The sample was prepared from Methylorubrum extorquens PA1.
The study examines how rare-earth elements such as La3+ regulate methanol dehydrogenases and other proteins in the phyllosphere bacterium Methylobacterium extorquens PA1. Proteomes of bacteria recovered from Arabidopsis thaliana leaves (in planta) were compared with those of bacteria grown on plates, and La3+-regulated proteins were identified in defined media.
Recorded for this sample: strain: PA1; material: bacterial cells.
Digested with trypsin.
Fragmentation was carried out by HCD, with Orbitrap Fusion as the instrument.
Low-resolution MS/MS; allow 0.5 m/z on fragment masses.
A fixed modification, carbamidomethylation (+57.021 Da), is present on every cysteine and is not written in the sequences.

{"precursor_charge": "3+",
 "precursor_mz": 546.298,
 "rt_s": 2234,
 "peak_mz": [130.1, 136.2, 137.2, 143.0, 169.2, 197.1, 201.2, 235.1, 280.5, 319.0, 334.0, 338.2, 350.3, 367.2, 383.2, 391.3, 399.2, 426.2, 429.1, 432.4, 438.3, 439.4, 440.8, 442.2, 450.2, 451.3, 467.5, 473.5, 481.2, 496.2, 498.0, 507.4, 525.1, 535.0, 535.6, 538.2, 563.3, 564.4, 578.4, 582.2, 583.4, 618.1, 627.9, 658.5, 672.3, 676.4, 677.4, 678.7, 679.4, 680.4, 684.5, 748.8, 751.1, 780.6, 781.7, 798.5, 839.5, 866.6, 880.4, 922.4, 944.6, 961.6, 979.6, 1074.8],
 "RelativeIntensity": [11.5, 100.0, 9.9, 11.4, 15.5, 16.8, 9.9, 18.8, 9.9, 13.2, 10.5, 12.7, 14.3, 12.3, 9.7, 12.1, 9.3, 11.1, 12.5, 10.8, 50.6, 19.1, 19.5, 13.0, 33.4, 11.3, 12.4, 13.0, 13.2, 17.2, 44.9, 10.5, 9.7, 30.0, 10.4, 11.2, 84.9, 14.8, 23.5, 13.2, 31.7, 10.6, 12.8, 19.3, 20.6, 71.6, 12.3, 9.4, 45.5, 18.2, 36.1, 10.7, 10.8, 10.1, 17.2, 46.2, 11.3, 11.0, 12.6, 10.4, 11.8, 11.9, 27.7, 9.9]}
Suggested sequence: HPGSAILYNTSLHVK [very high, 99%]
Molecular formula: C74H117N21O21
Intensity explained: 46%
Bond coverage: 10 of 14
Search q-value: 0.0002
Precursor neutral mass: 1635.872 Da
Labelled peaks: 383.2: y3, 496.2: y4, 583.4: y5, 684.5: y6, 798.5: y7, 961.6: y8, 481.2: y8++, 235.1: b2, 450.2: b5, 563.3: b6, 676.4: b7, 839.5: b8, 627.9: b12++, 498.0: b14+++, 130.1: y1-NH3, 136.2: imm(Y), 451.3: b5 13C, 564.4: b6 13C, 677.4: b7 13C